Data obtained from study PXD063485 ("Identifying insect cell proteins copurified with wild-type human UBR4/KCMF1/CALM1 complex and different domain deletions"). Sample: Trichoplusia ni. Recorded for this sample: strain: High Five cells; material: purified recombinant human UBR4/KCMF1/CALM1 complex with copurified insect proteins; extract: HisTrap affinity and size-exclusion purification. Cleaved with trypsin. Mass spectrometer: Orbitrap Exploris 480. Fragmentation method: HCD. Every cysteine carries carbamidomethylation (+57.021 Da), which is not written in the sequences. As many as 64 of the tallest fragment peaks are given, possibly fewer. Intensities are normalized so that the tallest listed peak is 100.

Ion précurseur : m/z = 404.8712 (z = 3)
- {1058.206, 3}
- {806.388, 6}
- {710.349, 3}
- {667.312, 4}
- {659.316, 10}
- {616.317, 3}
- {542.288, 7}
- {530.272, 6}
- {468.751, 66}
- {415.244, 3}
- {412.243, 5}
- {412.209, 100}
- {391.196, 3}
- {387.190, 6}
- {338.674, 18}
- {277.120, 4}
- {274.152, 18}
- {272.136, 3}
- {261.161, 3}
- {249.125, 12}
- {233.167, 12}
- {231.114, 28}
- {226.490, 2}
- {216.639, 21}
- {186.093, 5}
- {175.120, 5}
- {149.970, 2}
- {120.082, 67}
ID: EFLFEDRTR (almost certain)
Chemical formula: C54H81N15O17
Monoisotopic mass: 1211.5935 Da
Precursor error: -1.4 ppm
Intensity explained: 85%
Cleavages seen: 7 of 8
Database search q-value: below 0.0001
Organism: Trichoplusia ni
Residues the ladder does not order: R7-T8
Explained peaks:
120.082 → F immonium
175.120 → y1+
216.639 → y3++
233.167 → FL-CO internal
249.125 → a2+
261.161 → FL internal
272.136 → DR internal
274.152 → y4++
277.120 → b2+
338.674 → y5++
412.209 → y6++
415.244 → y3-NH3+
468.751 → y7++
530.272 → y4-NH3+
542.288 → y8++
659.316 → y5-NH3+
806.388 → y6-NH3+